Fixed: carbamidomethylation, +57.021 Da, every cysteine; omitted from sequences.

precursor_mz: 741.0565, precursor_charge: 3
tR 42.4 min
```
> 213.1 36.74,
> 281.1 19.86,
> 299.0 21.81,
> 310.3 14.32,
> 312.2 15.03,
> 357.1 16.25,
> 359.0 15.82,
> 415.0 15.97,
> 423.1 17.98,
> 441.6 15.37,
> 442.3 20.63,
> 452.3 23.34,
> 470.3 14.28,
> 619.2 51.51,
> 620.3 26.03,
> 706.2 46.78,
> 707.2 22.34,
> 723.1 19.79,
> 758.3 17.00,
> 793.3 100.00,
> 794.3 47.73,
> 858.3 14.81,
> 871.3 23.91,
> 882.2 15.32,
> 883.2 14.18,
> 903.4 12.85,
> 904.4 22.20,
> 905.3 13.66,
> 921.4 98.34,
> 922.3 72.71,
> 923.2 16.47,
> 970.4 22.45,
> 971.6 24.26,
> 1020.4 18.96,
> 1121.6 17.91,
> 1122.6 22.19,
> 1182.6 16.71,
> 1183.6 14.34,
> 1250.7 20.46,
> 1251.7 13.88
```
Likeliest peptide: VLSNM(+15.99)GAHFGGYLVKAEQKR - strong
Modified residues: oxidation on M5 | Formula: C98H157N29O28S | Calculated monoisotopic mass: 2220.1474 Da | Mass error: +0.1 ppm | Cleavages seen: 4 of 19 | Organism: Homo sapiens | Neutral mass: 2220.148 Da | Stretches of unproven order: V1-L2, S3-N4, M5-Y12, V14-R20
Peaks accounted for: b_2 at 213.1, y_8 at 971.6, y_16(2+) at 904.4, b_12 at 1250.7, b_14-18(2+) at 723.1, y_7 at 858.3, b_12 13C at 1251.7

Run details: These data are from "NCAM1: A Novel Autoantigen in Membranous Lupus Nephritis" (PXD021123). The sample comes from Homo sapiens. The digesting enzyme was trypsin. Instrument = Orbitrap Fusion Lumos. Fragment tolerance: 0.5 m/z.